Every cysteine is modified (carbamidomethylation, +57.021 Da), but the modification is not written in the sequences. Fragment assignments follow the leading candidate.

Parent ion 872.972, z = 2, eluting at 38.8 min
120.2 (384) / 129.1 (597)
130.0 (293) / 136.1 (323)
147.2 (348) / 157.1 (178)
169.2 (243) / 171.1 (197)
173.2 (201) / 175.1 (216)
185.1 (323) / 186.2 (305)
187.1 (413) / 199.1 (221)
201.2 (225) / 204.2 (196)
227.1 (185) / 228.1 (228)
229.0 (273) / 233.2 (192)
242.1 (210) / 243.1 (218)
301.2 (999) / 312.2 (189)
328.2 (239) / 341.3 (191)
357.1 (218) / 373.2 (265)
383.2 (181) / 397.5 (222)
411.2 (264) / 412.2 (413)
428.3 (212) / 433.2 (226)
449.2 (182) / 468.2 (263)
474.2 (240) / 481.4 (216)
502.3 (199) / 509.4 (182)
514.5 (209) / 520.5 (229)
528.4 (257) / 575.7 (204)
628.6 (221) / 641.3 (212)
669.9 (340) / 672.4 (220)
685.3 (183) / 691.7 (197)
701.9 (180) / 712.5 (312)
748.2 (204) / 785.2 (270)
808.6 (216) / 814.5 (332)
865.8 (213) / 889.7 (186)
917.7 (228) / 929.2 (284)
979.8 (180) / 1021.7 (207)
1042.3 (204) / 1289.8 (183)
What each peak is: 147.2: y1; 204.2: y2; 301.2: y3; 528.4: y5; 641.3: y6; 712.5: y7; 1289.8: y11; 243.1: b3; 357.1: b4; 129.1: y1-18; 411.2: y4-18; 412.2: y4-17; 169.2: b2-17; 428.3: a5; 136.1: Y immonium
First choice: GKGNVEYWVALVQPGK [99%]
PTMs: none; Matched intensity: 31%; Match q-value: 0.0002; Protein match: Large ribosomal subunit protein uL16 (rplP, P57584); Location: 85-100; Observed mass: 1743.929 Da; Order taken from the database: G1-G3, E6-V9, V12-Q13

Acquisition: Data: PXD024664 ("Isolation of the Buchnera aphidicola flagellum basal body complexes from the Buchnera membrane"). The sample material stems from Buchnera aphidicola str. APS (Acyrthosiphon pisum). Sample details: strain: APS (symbiont of Acyrthosiphon pisum); material: Buchnera cells isolated from pea aphids; host: Acyrthosiphon pisum line LSR1, 4th instar. The peptides result from digestion with trypsin. Instrument used: Orbitrap Fusion. MS2 resolution: low (0.5 m/z tolerance).